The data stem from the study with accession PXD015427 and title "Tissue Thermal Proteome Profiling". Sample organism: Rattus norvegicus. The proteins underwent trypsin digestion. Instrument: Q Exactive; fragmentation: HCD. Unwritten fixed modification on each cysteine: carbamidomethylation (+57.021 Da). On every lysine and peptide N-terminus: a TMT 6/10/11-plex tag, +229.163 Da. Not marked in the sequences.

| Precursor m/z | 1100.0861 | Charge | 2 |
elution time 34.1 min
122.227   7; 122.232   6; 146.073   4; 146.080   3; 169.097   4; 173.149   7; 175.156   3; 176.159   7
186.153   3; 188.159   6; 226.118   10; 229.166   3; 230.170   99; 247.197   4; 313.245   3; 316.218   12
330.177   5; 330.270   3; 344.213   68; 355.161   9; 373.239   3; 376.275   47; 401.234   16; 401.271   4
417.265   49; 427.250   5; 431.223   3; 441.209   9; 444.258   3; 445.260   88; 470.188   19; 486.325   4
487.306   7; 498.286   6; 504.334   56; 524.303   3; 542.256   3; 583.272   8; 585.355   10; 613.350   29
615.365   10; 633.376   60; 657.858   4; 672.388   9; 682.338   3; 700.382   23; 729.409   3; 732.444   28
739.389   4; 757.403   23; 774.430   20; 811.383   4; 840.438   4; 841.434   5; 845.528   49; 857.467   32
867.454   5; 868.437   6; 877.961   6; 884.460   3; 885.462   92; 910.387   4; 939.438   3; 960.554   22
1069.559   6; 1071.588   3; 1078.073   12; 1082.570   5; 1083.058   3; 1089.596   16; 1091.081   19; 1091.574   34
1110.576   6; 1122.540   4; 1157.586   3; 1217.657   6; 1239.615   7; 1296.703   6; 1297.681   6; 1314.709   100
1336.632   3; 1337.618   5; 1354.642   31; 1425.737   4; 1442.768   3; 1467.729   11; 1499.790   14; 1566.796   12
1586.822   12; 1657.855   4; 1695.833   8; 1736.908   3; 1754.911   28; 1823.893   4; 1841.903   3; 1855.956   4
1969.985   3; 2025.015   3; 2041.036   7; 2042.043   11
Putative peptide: NTPASGQPQEDLVEQK (prob. 0.99)
Monoisotopic mass: 2198.1585 Da
Intensity explained: 86%
Cleavages seen: 15 of 15
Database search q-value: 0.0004
Taxon: Rattus norvegicus
Neutral mass: 2198.158 Da
Stretches of unproven order: none
Fragment ions: y9+ 1314.71, tag ion 230.17, b7+ 885.46, b2+ 445.26, b1+ 344.21, y3+ 633.38, y2+ 504.33, a2+ 417.27, y5+ 845.53, y1+ 376.28, p-NH3++ 1091.57, a7+ 857.47, b11+ 1354.64, b4+ 613.35, y14+ 1754.91, y4+ 732.44, b5+ 700.38, b6+ 757.40, y6+ 960.55, p-H2O++ 1091.08, internal PQED 470.19, y7+ 1089.60, y11+ 1499.79, b13+ 1566.80, a1+ 316.22, y12+ 1586.82, b12+ 1467.73, internal QP 226.12, a4+ 585.36, y3-H2O+ 615.37, internal PASGQ 441.21, internal PQE 355.16, a5+ 672.39, b14+ 1695.83, internal PQEDL 583.27, y2-NH3+ 487.31, b10+ 1239.62, y9-NH3+ 1297.68, b9+ 1110.58, b7-NH3+ 868.44, y8+ 1217.66, y14++ 877.96, y9-H2O+ 1296.70, b2-H2O+ 427.25, b7-H2O+ 867.45, b11-NH3+ 1337.62, y13+ 1657.86, y10-NH3+ 1425.74, y2-H2O+ 486.33, y15+ 1855.96, b6-H2O+ 739.39, y9++ 657.86, b15+ 1823.89, internal PA 169.10, y14-H2O+ 1736.91, b3-H2O+ 524.30, b11-H2O+ 1336.63, y10+ 1442.77, internal PQEDLV 682.34, y7-H2O+ 1071.59, a6+ 729.41